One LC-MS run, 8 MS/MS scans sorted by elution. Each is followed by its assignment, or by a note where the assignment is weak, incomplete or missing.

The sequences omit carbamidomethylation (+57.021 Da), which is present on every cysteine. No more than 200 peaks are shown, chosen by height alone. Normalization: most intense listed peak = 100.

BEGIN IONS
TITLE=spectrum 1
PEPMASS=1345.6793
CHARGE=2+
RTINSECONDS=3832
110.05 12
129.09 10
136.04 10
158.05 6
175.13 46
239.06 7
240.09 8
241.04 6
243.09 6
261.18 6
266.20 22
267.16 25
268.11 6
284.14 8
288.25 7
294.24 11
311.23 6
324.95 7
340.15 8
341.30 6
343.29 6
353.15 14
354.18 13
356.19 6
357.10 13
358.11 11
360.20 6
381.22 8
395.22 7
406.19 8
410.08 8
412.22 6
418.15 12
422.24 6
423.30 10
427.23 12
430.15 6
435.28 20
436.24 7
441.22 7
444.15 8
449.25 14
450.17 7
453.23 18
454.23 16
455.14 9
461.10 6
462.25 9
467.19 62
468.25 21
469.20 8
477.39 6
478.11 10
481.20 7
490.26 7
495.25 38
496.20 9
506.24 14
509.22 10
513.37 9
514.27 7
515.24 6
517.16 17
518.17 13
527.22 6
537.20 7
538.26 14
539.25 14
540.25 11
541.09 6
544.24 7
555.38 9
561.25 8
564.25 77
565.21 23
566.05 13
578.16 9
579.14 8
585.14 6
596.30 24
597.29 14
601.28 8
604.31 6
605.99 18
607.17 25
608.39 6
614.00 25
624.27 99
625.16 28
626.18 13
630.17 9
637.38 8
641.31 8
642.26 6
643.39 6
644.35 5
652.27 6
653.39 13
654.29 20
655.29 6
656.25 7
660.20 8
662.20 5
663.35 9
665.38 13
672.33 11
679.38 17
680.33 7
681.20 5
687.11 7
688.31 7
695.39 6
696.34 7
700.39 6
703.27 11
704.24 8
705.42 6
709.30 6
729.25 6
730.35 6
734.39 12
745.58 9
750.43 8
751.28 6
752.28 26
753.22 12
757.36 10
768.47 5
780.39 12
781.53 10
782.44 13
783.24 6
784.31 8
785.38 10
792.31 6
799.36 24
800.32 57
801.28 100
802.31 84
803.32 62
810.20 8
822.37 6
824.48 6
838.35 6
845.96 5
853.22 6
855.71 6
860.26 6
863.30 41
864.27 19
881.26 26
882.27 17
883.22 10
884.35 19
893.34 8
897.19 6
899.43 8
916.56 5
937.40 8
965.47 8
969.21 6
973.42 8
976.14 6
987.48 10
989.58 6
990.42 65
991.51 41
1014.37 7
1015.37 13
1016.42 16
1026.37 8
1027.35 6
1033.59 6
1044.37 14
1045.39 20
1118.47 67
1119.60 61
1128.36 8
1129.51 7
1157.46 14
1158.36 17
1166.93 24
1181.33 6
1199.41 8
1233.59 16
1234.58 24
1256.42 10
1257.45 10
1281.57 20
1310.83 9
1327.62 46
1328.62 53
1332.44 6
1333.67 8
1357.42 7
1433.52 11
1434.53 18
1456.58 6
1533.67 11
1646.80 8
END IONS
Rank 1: AGNDHEKEYLVTVDKPITDEFIR via the M+1 peak
Probability correct: 99%
Identified fragments: immonium H (110.05) | b2 (129.09) | immonium Y (136.04) | y1-NH3 (158.05) | y1 (175.13) | b3 (243.09) | y2 (288.25) | b4-H2O (340.15) | y3-NH3 (418.15) | y3 (435.28) | y3 iso1 (436.24) | a5 (467.19) | b5-NH3 (478.11) | b5 (495.25) | b5 iso1 (496.20) | y4 (564.25) | y4 iso1 (565.21) | b6-NH3 (607.17) | b6 (624.27) | b6 iso1 (625.16) | y5 (679.38) | y5 iso1 (680.33) | b7-H2O (734.39) | b7 (752.28) | b7 iso1 (753.22) | y6 (780.39) | b8-H2O (863.30) | b8 (881.26) | b8 iso1 (882.27) | y7 (893.34) | y8-NH3 (973.42) | y8 (990.42) | y8 iso1 (991.51) | a9 (1016.42) | b9-H2O (1026.37) | b9 (1044.37) | y9 (1118.47) | b10 (1157.46) | y10 (1233.59) | b11 (1256.42) | b11 iso1 (1257.45) | y12 (1433.52) | b13 (1456.58)

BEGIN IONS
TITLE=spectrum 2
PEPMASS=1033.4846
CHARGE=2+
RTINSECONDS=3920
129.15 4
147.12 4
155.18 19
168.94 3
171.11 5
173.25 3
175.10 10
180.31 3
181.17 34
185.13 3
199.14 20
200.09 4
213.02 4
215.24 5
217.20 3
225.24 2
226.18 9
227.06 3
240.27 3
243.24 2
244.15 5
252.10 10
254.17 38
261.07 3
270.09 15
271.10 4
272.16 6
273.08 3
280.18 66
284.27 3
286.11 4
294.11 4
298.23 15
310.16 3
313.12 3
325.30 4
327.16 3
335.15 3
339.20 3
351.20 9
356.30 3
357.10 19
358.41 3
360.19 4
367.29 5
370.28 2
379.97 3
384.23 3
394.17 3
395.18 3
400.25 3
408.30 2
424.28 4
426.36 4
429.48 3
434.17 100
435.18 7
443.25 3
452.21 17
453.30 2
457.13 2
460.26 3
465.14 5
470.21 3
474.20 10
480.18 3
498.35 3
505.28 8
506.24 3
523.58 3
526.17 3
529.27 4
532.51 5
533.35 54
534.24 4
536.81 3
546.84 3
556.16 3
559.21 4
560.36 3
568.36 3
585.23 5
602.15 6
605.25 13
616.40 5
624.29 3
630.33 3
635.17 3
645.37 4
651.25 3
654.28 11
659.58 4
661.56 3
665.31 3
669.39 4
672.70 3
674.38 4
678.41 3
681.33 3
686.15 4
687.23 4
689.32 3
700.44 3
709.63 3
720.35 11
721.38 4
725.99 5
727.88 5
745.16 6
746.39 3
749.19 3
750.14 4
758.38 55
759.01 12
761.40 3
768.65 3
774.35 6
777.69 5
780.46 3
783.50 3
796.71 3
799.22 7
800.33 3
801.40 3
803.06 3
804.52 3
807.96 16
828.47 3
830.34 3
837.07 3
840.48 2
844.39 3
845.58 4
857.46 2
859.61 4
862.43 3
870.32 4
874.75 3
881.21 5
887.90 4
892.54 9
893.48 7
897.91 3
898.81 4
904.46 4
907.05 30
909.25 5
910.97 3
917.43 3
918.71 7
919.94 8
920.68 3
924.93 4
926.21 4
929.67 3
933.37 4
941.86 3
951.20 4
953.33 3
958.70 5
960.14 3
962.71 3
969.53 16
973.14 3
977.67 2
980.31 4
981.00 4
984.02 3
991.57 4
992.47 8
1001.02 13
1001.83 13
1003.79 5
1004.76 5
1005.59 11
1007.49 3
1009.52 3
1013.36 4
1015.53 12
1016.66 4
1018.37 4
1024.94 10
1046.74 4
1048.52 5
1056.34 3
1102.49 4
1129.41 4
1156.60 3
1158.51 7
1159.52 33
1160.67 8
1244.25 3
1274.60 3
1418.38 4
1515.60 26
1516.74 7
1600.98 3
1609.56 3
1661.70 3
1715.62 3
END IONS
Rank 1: [+26.0157]-AGVPTVPGSDGPLGDDMNANR
Probability correct: 90%
Identified fragments: b2 (155.18) | y1 (175.10) | a3 (226.18) | b3 (254.17) | y2-NH3 (272.16) | b4 (351.20) | y3 (360.19) | a5 (424.28) | b5-H2O (434.17) | b5-H2O iso1 (435.18) | b5 (452.21) | b5 iso1 (453.30) | y4 (474.20) | b6-H2O (533.35) | b6-H2O iso1 (534.24) | y5 (605.25) | b7-H2O (630.33) | y6 (720.35) | y6 iso1 (721.38) | y15^2 (758.38) | b9-H2O (774.35) | y16^2 (807.96) | y8 (892.54) | y8 iso1 (893.48) | y18^2 (907.05) | y9 (1005.59) | y10 (1102.49) | b13-H2O (1156.60) | y11 (1159.52) | y11 iso1 (1160.67) | y12 (1274.60) | y15 (1515.60) | y15 iso1 (1516.74)

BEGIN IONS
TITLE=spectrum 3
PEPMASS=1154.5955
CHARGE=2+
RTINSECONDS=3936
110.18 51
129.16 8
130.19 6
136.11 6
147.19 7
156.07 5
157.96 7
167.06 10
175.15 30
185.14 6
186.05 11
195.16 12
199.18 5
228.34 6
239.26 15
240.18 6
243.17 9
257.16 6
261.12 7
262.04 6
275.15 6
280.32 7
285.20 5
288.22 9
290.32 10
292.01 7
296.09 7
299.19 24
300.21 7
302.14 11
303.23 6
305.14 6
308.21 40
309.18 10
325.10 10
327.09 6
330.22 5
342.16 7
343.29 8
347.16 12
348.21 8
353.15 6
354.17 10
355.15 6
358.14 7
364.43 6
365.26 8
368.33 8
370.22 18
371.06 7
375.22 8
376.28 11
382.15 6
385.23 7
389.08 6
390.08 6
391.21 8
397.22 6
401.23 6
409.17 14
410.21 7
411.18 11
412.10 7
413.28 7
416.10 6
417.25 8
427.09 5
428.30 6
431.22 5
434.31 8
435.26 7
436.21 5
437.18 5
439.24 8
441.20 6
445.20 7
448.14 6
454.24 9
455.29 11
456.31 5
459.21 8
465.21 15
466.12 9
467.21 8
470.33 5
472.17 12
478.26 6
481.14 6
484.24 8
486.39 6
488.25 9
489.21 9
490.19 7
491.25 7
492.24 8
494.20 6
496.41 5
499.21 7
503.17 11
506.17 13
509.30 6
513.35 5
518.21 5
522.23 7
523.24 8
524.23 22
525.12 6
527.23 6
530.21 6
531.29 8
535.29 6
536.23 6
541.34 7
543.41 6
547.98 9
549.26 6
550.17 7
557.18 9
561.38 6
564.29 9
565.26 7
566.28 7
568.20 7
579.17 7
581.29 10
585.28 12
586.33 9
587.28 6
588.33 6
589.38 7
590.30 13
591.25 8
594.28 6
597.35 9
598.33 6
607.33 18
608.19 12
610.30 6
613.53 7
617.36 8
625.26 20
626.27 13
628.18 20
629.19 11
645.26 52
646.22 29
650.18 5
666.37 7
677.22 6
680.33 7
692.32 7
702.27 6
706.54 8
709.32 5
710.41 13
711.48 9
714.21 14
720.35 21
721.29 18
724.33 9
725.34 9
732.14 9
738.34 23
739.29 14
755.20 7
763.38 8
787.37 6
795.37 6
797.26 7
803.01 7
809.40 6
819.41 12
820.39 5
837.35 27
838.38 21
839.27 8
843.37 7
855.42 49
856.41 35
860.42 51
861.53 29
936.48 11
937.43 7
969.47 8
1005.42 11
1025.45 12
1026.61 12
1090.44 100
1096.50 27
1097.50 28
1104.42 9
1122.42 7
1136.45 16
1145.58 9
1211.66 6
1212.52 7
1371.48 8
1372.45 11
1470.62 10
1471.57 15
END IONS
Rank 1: LGHTDTLVVCDAGLPIPNSTAR via the M+1 peak
Probability correct: 99%
Identified fragments: immonium H (110.18) | y1 (175.15) | b3 (308.21) | y3 (347.16) | b4-H2O (391.21) | b4 (409.17) | y4 (434.31) | b5-H2O (506.17) | b5 (524.23) | b5 iso1 (525.12) | y5-H2O (530.21) | b6-H2O (607.33) | b6 (625.26) | y6 (645.26) | y6 iso1 (646.22) | a7 (710.41) | b7-H2O (720.35) | b7 (738.34) | a8 (809.40) | b8-H2O (819.41) | b8 (837.35) | y8 (855.42) | b9 (936.48) | b9 iso1 (937.43) | y10 (1025.45) | b10 or y11 (1096.50) | y21^2 (1097.50) | y13 (1371.48) | y14 (1470.62)

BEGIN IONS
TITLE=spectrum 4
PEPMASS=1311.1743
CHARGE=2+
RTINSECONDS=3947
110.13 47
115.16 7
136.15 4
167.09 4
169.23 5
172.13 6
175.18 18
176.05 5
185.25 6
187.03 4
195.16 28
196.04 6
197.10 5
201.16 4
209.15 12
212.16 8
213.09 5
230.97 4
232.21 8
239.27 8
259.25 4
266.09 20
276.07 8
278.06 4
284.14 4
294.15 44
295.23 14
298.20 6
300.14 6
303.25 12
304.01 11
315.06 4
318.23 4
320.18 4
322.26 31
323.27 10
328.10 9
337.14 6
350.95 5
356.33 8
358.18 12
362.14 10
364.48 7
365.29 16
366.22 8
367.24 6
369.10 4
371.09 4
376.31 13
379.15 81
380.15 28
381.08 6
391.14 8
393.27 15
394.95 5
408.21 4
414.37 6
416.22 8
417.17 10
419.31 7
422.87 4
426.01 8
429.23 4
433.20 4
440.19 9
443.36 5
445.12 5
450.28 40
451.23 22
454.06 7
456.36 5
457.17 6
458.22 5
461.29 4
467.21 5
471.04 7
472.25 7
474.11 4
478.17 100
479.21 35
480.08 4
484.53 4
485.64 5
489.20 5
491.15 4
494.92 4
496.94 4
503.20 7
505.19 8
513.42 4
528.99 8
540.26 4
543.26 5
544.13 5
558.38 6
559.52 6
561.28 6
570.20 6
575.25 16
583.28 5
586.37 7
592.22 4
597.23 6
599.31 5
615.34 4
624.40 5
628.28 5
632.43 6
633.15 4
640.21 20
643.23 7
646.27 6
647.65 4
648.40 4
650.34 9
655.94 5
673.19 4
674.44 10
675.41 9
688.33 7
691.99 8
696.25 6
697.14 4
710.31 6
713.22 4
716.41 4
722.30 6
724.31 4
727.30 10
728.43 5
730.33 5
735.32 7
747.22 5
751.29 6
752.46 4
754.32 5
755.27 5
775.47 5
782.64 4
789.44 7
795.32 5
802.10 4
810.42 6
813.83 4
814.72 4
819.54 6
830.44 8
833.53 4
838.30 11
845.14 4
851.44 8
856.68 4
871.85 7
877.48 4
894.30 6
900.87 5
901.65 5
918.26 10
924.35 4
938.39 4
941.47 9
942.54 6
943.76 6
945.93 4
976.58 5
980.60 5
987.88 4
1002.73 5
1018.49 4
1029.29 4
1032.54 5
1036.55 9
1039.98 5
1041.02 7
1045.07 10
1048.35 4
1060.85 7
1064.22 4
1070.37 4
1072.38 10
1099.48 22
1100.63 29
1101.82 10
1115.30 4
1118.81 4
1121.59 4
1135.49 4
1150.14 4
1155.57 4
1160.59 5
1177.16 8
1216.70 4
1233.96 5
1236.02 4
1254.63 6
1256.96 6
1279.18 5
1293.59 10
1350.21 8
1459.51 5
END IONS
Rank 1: IAHGVPVGGELEM[+15.9949]VDGTTLSHSLAGR via the M+2 peak
Probability correct: 99%
Identified fragments: immonium H (110.13) | b2-H2O (167.09) | y1 (175.18) | y2 (232.21) | a3 (294.15) | y3 (303.25) | b3 (322.26) | b4 (379.15) | b4 iso1 (380.15) | y4 (416.22) | a5 (450.28) | b5 (478.17) | b5 iso1 (479.21) | y5 (503.20) | b6 (575.25) | y6 (640.21) | b7 (674.44) | y7 (727.30) | y7 iso1 (728.43) | y9 (941.47) | y9 iso1 (942.54) | y11 (1099.48)

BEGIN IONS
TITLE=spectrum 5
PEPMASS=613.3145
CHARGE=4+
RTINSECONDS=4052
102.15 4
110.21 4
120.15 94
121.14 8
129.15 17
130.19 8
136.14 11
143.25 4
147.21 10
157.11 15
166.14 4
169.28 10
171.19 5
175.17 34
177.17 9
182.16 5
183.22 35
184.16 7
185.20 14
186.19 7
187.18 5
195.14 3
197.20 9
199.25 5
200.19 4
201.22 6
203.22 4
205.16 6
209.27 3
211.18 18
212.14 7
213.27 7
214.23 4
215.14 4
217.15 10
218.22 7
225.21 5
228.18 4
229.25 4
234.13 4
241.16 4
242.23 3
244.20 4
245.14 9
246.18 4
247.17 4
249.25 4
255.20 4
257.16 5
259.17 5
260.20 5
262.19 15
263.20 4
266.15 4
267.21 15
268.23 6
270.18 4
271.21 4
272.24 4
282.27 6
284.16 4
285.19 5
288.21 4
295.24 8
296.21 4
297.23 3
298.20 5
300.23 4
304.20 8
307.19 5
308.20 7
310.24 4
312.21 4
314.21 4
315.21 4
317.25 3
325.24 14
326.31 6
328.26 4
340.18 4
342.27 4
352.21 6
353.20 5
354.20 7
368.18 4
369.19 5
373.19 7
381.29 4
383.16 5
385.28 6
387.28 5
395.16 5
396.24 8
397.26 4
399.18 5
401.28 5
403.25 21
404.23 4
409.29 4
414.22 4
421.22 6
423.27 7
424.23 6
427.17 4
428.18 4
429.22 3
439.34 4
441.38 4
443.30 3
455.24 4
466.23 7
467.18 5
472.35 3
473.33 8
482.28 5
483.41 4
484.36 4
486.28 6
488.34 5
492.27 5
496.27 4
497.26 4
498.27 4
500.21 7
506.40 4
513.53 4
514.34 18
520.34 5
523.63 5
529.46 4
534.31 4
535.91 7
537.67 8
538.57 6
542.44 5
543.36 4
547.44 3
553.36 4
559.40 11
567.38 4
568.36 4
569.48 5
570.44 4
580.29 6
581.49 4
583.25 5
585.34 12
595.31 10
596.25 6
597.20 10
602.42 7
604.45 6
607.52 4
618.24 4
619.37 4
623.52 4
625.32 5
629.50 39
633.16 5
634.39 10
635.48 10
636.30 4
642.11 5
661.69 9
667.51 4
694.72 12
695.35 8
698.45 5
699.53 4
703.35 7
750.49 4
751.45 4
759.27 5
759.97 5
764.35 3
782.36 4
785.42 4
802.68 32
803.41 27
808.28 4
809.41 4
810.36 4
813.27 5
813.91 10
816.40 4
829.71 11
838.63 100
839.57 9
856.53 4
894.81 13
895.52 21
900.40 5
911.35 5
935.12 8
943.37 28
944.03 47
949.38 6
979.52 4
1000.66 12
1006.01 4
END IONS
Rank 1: unknown

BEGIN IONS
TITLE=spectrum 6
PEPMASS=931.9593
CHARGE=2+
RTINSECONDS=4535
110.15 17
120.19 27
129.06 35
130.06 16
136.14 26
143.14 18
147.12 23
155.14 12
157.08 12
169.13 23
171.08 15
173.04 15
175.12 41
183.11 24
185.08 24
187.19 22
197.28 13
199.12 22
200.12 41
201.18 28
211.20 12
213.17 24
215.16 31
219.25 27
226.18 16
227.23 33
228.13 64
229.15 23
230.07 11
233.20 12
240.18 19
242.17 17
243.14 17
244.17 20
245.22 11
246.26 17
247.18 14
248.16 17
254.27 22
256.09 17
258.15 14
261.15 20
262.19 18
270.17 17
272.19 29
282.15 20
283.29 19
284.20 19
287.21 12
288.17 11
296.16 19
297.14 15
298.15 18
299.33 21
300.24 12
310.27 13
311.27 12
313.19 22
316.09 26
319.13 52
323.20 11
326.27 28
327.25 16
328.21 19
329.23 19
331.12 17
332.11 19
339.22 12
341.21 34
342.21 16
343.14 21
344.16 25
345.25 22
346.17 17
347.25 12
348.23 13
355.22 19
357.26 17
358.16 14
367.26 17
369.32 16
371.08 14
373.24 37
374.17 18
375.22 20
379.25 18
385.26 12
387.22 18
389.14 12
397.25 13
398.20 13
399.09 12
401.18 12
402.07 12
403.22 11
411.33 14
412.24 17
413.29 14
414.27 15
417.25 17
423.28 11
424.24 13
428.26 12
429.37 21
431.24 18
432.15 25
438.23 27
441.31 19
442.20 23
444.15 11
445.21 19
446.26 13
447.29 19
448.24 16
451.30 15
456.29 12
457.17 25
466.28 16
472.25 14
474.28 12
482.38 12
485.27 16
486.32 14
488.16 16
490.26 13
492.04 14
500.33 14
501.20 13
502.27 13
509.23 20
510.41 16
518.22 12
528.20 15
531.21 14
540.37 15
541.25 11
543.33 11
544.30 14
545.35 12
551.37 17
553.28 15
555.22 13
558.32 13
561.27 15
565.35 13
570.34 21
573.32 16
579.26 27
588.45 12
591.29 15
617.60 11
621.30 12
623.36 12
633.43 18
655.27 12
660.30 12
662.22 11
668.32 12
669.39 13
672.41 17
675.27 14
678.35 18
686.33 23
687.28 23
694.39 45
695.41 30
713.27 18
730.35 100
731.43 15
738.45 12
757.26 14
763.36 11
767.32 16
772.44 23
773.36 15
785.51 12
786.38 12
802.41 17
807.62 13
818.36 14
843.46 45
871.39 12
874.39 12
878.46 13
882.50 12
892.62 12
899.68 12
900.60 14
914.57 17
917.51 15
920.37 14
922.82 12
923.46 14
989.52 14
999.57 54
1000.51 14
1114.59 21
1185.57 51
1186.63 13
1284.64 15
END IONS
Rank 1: SCAFLVADGVLPSNE[+14.0157]NR
Probability correct: 85%
Competing matches: something unlisted, 15%
Identified fragments: immonium F (120.19) | y1-H2O (157.08) | y1 (175.12) | b2 (248.16) | b3 (319.13) | y3 (432.15) | a4 (438.23) | b4 (466.28) | b5-H2O (561.27) | b5 (579.26) | b6-H2O (660.30) | b6 (678.35) | y6 (730.35) | y7 (843.46) | y9 (999.57) | y9 iso1 (1000.51) | y10 (1114.59) | y11 (1185.57) | y11 iso1 (1186.63) | y12 (1284.64)

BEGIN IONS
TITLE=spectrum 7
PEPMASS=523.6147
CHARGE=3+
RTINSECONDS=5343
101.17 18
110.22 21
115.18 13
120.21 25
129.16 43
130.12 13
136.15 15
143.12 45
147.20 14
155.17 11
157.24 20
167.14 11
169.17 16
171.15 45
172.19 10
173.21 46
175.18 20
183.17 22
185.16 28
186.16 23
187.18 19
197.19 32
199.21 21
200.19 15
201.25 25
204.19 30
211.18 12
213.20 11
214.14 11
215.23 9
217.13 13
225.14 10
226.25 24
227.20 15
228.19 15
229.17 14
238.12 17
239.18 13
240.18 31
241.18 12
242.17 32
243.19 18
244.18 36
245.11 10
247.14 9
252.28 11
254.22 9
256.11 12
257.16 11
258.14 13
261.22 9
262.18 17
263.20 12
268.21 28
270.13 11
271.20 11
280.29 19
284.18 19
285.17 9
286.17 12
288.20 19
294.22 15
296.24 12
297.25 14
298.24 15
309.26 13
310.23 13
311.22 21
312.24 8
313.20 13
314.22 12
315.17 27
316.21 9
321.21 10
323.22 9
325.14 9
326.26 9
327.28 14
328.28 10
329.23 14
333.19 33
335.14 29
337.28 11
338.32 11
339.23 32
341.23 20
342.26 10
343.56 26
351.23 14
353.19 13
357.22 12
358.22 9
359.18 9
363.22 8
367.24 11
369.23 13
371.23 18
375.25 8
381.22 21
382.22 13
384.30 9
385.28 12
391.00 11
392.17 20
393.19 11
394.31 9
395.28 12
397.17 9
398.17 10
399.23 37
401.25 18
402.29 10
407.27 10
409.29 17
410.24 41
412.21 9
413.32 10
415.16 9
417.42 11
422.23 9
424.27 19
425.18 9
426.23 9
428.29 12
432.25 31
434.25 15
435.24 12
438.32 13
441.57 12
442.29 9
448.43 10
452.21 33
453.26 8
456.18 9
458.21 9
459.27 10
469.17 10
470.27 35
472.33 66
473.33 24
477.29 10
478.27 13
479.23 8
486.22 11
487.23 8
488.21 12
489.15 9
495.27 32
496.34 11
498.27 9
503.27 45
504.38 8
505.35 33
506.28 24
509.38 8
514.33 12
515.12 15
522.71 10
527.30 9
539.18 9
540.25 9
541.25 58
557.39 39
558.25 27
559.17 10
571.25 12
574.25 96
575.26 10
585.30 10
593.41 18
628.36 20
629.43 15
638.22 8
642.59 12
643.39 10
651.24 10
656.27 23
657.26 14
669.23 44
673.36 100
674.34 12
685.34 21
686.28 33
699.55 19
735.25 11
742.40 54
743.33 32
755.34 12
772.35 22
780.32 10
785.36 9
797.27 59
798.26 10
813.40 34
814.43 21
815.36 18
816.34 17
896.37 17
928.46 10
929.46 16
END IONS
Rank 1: SLTD[-18.0106]AAQQVVAAVEGK
Probability correct: 45%
Competing matches: SLT[-18.0106]DAAQQVVAAVEGK, 30%; S[-18.0106]LTDAAQQVVAAVEGK, 10%
Too few site-determining ions to place the modification firmly.
Identified fragments, assuming the first: y1-H2O (129.16) | y1 (147.20) | a2 (173.21) | y2 (204.19) | y3 (333.19) | b4 or b8^2 (399.23) | y4 (432.25) | b5 (470.27) | y5 (503.27) | y5 iso1 (504.38) | b6 (541.25) | y6 (574.25) | y6 iso1 (575.26) | b7 (669.23) | y7 (673.36) | y7 iso1 (674.34) | y8 (772.35) | b8 (797.27) | b8 iso1 (798.26) | b9 (896.37)

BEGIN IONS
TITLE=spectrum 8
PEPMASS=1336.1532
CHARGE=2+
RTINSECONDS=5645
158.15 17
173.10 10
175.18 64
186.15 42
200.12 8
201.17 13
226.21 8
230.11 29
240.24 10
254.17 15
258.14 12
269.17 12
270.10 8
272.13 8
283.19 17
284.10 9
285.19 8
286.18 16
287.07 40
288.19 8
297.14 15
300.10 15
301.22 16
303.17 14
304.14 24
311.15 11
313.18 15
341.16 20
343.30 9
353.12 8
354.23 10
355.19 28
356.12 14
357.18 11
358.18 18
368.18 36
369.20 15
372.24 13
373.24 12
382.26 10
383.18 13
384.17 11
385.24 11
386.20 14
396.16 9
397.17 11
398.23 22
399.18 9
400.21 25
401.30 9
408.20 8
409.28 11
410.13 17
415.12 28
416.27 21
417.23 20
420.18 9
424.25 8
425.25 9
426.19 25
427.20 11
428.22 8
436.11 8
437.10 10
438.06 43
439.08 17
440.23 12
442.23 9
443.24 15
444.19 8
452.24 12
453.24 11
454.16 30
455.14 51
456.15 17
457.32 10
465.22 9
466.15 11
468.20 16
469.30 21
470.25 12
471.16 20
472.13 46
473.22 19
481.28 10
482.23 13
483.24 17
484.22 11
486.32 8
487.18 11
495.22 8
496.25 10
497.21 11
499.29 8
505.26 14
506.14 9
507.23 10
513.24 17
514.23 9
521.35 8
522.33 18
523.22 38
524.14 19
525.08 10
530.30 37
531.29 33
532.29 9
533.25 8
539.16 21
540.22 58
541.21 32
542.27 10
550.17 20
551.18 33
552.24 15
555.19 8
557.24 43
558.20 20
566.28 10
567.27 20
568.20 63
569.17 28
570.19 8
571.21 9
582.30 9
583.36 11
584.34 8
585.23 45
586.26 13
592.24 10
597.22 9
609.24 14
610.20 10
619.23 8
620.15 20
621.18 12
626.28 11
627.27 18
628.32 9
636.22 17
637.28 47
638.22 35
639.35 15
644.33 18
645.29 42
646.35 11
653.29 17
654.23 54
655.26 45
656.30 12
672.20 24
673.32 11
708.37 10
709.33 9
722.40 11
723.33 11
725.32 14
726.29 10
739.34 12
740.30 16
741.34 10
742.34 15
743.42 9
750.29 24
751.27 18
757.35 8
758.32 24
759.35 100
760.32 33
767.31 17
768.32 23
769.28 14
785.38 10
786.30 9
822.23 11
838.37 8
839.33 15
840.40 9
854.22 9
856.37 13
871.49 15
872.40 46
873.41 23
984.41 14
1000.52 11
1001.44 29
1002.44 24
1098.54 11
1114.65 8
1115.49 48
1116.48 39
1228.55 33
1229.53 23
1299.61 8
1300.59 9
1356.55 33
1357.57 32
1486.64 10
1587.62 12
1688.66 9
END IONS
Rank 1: NANDGISIAQTTEGALNEINNNLQ[+0.9840]R
Probability correct: 40%
Competing matches: NANDGISIAQTTEGALNEINN[+0.9840]NLQR, 25%; NANDGISIAQTTEGALNEINNN[+0.9840]LQR, 20%; NANDGISIAQTTEGALNEIN[+0.9840]NNLQR, 10%
Too few site-determining ions to place the modification firmly.
Identified fragments, assuming the first: a2 or y1-NH3 (158.15) | y1 (175.18) | b2 (186.15) | a3 (272.13) | y2-NH3 (287.07) | b3 (300.10) | y2 (304.14) | b4-H2O (397.17) | y3-NH3 (400.21) | y3-NH3 iso1 (401.30) | b4 (415.12) | y3 (417.23) | b5-H2O (454.16) | b5-NH3 (455.14) | b5-NH3 iso1 (456.15) | b5 (472.13) | b5 iso1 (473.22) | y4-H2O (513.24) | y4 (531.29) | y4 iso1 (532.29) | a6 (557.24) | b6-H2O (567.27) | b6-NH3 (568.20) | b6-NH3 iso1 (569.17) | b6 (585.23) | b6 iso1 (586.26) | y5-H2O (627.27) | y5 (645.29) | y5 iso1 (646.35) | b7-H2O (654.23) | b7 (672.20) | b7 iso1 (673.32) | y6-NH3 (742.34) | y6-NH3 iso1 (743.42) | a8 (757.35) | y6 (759.35) | y6 iso1 (760.32) | b8-H2O (767.31) | b8-NH3 (768.32) | b8-NH3 iso1 (769.28) | b8 (785.38) | b9-H2O (838.37) | b9-NH3 (839.33) | b9-NH3 iso1 (840.40) | b9 (856.37) | y7 (872.40) | y7 iso1 (873.41) | b10 (984.41) | y8 (1001.44) | y8 iso1 (1002.44) | y9 (1115.49) | y9 iso1 (1116.48) | y10 (1228.55) | y10 iso1 (1229.53) | y11 (1299.61) | y12 (1356.55) | y12 iso1 (1357.57)

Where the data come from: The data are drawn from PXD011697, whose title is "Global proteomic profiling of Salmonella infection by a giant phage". Taxon: Salmonella phage SPN3US. Sample conditions: material: cells; medium: M9CA medium with glucose. Protease: trypsin. Note that the instrument was Orbitrap Fusion Lumos. Low-resolution MS/MS; allow 0.5 m/z on fragment masses.